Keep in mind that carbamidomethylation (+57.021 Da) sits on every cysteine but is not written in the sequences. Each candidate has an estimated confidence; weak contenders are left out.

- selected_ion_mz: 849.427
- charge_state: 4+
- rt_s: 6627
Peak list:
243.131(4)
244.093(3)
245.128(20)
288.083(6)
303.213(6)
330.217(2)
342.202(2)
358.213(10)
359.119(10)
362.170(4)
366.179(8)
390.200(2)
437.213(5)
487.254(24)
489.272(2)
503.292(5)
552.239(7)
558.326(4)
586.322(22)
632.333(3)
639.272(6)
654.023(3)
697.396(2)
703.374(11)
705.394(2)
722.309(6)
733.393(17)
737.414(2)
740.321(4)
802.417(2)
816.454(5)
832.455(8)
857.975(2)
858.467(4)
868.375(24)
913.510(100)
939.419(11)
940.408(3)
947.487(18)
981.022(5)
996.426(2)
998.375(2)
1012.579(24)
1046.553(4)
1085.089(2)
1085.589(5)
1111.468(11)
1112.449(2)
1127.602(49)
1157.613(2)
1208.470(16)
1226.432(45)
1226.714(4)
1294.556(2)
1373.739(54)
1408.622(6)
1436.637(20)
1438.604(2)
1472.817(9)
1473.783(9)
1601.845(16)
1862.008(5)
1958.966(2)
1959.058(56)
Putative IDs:
1. DLHAN[Deamidated]STQAGDDPLPFIEVFVDVPLAEAEKR | high, 99%
Calculated monoisotopic mass: 3393.6729 Da | Bonds covered: 24 of 30
Fragment ions: y8 (913.51); y17 (1959.06); y12 (1373.74); y10 (1127.60); b8 (868.38); internal PFIE (487.25); y9 (1012.58); internal PFIEV (586.32); internal PF (245.13); b14 (1436.64); internal PFIEVF (733.39); b12-18 (1208.47); y14 (1601.85); b9 (939.42); b11 (1111.47); y6 (703.37); internal AGDD (359.12); internal LPF (358.21); y13 (1472.82); b3 (366.18); b5 (552.24); a14 (1408.62); internal GDD (288.08); b6 (639.27); b7-18 (722.31); y2 (303.21); b4 (437.21); y4 (503.29); y16 (1862.01); y7 (816.45); b7 (740.32); internal IE (243.13); internal FVD (362.17); internal AGD (244.09); y5 (632.33); b10 (996.43); y15^2+ (857.98); internal IEV (342.20); internal FIEV (489.27); y19^2+ (1085.09); internal FIE (390.20)

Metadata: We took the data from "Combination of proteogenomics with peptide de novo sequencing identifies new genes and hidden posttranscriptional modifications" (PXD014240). Species: Sordaria macrospora. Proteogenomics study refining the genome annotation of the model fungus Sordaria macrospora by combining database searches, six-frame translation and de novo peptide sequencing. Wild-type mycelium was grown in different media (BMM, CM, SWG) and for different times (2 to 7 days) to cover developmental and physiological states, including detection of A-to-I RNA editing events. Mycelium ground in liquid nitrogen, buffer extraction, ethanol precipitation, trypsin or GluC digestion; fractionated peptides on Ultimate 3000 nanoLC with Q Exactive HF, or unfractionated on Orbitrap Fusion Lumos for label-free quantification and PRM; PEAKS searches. Sample details: strain: R19027 (wild type); genotype: wild type; genome: PRJNA391581; material: mycelium; time: 7 days; medium: BMM liquid medium; method: trypsin digestion, pH 8. The enzyme used for digestion was trypsin.